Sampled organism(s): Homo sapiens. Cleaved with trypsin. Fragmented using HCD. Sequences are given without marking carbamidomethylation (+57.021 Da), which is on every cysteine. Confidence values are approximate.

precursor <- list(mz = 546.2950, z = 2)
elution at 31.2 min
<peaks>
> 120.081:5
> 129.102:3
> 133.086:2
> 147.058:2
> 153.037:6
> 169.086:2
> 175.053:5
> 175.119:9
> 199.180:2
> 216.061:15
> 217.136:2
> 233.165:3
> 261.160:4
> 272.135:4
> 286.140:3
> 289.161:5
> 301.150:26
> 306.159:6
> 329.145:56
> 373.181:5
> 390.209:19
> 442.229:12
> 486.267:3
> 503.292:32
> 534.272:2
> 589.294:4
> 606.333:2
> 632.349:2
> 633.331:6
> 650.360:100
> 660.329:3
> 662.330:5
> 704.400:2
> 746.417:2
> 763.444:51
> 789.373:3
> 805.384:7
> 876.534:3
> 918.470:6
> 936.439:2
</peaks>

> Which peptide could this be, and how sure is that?
- [+43.0058]-GDLLFLTNR: near certain

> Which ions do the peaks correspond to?
  175.119 y1 +R
  289.161 y2 +N
  390.209 y3 +T
  503.292 y4 +L
  650.360 y5 +F
  763.444 y6 +L
  876.534 y7 +L
  216.061 b2 +[+43.0058]-GD
  329.145 b3 +L
  442.229 b4 +L
  589.294 b5 +F
  272.135 y2-NH3
  373.181 y3-NH3
  486.267 y4-NH3
  632.349 y5-H2O
  633.331 y5-NH3
  746.417 y6-NH3
  301.150 a3
  233.165 int LF-CO
  261.160 int LF
  120.081 Imm-F

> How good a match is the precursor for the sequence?
The calculated m/z comes out at 546.2958, for an error of -1.5 ppm.

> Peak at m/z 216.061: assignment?
The ion b2 gives the peak at m/z 216.061; it corresponds to the first 2 residues (GD), charge 1+.